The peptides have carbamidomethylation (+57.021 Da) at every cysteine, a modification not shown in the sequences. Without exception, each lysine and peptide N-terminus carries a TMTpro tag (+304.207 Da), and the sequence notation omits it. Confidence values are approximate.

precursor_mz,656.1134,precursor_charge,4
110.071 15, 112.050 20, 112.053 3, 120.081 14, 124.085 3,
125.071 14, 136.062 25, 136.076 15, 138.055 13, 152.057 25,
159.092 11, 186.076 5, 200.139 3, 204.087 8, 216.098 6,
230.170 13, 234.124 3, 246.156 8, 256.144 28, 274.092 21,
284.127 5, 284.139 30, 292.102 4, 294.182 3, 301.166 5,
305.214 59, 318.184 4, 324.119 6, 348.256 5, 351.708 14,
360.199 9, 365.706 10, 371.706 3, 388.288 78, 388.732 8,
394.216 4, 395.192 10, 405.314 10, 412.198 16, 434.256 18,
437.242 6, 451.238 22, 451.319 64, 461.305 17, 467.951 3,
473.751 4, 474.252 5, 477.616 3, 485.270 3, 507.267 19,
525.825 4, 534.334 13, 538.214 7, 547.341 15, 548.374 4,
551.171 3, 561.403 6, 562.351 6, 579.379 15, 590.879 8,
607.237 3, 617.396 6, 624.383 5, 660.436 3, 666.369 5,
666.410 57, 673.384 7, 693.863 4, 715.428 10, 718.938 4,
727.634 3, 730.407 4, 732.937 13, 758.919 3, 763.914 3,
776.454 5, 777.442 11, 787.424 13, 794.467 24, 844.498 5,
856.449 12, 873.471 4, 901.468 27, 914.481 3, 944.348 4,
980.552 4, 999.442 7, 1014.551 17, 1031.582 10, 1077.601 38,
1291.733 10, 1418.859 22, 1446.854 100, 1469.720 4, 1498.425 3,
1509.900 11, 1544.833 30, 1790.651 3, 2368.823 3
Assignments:
1446.854  b(9)-H3PO4+
451.319  y(1)+
305.214  intact tag
666.410  y(3)+
1077.601  y(6)+
1544.833  b(9)+
901.468  b(7)-H3PO4+
794.467  y(4)+
434.256  b(1)+
1014.551  b(8)-H3PO4+
412.198  int(PWQ)
547.341  b(2)+
579.379  y(2)+
787.424  b(6)-H3PO4+
159.092  immonium W
777.442  y(4)-NH3+
1509.900  y(7)+
388.732  y(4)-H2O++
673.384  b(4)-H3PO4+
999.442  b(7)+
562.351  y(2)-NH3+
776.454  y(4)-H2O+
844.498  int(KPWQ)
980.552  y(5)+
730.407  b(5)-H3PO4+
914.481  b(11)++
763.914  b(9)-H2O++
660.436  int(NLK)
Rank 1: ELGS[Phospho]GGNLKPWQSQK
Confidence: very strong, 99%
Formula: C95[13C]21H189N24[15N]6O35P | Cleavages seen: 10 of 14 | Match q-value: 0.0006 | From protein: Protein TANC2 (Tanc2, F1LTE0) | Protein positions: 204-218 | Order not fixed by the main ion series: G3-N7

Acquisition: Sample source (organism): Rattus norvegicus. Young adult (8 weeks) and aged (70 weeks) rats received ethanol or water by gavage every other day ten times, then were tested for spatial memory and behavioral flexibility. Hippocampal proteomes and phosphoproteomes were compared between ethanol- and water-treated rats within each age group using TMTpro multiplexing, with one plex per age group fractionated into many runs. Experimental condition: material: hippocampus; time: young adult (8 weeks old at start); extract: phosphopeptide enrichment; tmt mix: ethanol gavage and water gavage rats; fraction: 10. The protease used was trypsin. These spectra were measured on Q Exactive HF.